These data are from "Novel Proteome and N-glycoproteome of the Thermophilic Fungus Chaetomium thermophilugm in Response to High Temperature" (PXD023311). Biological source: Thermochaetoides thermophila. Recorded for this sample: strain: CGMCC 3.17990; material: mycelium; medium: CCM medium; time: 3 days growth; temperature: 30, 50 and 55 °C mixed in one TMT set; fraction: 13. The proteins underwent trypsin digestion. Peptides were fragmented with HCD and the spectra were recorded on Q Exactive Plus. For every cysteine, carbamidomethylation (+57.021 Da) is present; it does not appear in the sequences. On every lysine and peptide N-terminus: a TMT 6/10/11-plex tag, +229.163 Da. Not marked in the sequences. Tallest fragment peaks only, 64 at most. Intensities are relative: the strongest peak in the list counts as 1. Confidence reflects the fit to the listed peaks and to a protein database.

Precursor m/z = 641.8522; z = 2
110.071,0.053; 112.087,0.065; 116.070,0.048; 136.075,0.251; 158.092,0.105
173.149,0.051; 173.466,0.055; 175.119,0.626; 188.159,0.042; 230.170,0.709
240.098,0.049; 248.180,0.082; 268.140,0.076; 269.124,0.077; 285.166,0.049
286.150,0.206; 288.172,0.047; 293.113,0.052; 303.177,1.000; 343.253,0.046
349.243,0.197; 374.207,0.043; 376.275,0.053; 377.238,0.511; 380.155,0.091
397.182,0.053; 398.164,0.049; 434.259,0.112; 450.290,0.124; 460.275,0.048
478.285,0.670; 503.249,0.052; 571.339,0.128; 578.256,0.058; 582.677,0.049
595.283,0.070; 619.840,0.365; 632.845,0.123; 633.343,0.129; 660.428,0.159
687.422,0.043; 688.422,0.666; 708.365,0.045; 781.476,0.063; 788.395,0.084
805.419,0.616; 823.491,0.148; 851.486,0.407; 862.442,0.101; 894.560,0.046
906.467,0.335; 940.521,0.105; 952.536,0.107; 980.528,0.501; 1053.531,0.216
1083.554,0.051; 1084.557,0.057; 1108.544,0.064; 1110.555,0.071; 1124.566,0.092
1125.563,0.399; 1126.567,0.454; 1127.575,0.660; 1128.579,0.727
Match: FTPLYEQR
P(correct): 99%
Also possible: none
Formula: C57[13C]4H92N13[15N]O16
Calculated monoisotopic mass: 1281.6920 Da
Precursor error: -1.7 ppm
Explained intensity: 64%
Cleavages seen: 7 of 7
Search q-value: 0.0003
Protein's organism: Chaetomium thermophilum
Precursor neutral mass: 1281.690 Da
Peak labels: 175.119 (y1 +R) | 303.177 (y2 +Q) | 595.283 (y4 +YE) | 708.365 (y5 +L) | 805.419 (y6 +P) | 906.467 (y7 +T) | 377.238 (b1 +F) | 478.285 (b2 +T) | 688.422 (b4 +PL) | 851.486 (b5 +Y) | 980.528 (b6 +E) | 158.092 (y1-NH3) | 285.166 (y2-H2O) | 286.150 (y2-NH3) | 578.256 (y4-NH3) | 788.395 (y6-NH3) | 460.275 (b2-H2O) | 349.243 (a1) | 450.290 (a2) | 660.428 (a4) | 823.491 (a5) | 952.536 (a6) | 632.845 (precursor-H2O++) | 633.343 (precursor-NH3++) | 293.113 (int YE) | 374.207 (int PLY) | 503.249 (int PLYE) | 112.087 (imm. R-NH3) | 136.075 (imm. Y) | 230.170 (cleaved tag)
Probably co-isolated: LGGNPILVDR (2+), giving 571.339 (b4) | 781.476 (b6) | 894.560 (b7) | 940.521 (y9)